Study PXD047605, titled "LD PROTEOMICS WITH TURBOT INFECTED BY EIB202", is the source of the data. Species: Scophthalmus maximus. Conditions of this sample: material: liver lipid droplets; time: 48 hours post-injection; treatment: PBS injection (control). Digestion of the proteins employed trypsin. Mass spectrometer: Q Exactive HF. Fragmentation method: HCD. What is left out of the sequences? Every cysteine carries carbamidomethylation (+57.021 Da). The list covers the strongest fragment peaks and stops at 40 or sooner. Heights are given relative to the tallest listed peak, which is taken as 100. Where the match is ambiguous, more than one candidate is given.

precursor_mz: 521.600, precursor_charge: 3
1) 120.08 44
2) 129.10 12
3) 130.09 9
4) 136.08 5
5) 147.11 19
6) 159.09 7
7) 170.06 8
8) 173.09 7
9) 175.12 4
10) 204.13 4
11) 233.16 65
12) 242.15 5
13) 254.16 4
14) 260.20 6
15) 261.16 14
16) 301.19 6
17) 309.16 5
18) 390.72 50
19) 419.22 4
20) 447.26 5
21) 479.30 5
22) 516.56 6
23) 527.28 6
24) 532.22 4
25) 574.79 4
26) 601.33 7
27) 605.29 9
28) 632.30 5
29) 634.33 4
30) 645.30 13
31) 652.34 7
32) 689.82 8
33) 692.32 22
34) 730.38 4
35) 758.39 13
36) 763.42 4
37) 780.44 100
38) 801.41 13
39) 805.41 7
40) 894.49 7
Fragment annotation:
  692.32 y8
  147.11 y1
  758.39 b6
  645.30 b5
  129.10 y1-H2O
  605.29 y7
  130.09 y1-NH3
  805.41 y9
  532.22 b4
  419.22 y5
  204.13 y2
Rank 1: KDQCILISGESGAGK, probability 0.90; alternatively KDQCIIISGESGAGK, probability 0.05
Mass alone cannot separate the I and L versions.
Molecular formula: C64H111N19O24S | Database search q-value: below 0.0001 | Measured neutral mass: 1561.778 Da | Order not fixed by the main ion series: K1-C4, G9-E10, S11-A13